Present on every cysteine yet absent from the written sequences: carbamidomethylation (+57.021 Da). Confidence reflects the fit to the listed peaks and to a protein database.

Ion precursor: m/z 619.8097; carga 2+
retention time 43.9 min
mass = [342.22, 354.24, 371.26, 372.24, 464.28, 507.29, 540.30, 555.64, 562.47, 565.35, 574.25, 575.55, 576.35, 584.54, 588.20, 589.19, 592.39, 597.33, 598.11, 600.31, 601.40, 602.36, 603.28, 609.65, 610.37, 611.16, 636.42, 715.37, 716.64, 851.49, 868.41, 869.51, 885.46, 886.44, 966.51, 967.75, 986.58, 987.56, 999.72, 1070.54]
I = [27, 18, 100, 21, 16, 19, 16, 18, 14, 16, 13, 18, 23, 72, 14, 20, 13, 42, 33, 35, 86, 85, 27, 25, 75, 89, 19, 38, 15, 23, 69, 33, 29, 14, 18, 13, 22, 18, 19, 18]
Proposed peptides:
1) APANGLDNDPVR: confident
Monoisotopic mass: 1237.6051 Da; Precursor error: -0.2 ppm; Intensity explained: 43%; Source protein: FHA domain protein (MXAN_3104, Q1D7R6); Observed mass: 1237.605 Da; Residues the ladder does not order: A3-N4, G5-L6, N8-D9, P10-R12
Fragment matches:
  371.26 y3
  611.16 p-H2O++
  584.54 y11++
  868.41 b9
  715.37 y6
  600.31 y5
  869.51 b9 iso1
  885.46 y8
  372.24 y3 iso1
  507.29 b6-NH3
  354.24 b4
  1070.54 y10
  886.44 y8 iso1

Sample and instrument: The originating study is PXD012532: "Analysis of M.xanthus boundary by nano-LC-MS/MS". The specimen is from Myxococcus xanthus DK 1622. Colony cells at interaction zone scraped from CTT agar, sonicated in PBS, reduced/alkylated, filter desalted, trypsin in-solution digest, ZipTip C18; nano-LC C18 (Reprosil) 120 min gradient, LTQ Orbitrap Velos Pro, DDA top10 CID. Sample details: strain: DK1622; material: colony cells from interaction zone; medium: CTT agar (1.5%); pairing: wild type with wild type (non-boundary); genotype: wild type. Enzyme used for proteolysis: trypsin. For these measurements the instrument was LTQ Orbitrap Velos and fragmentation was done by CID. MS2 resolution: low (0.5 m/z tolerance).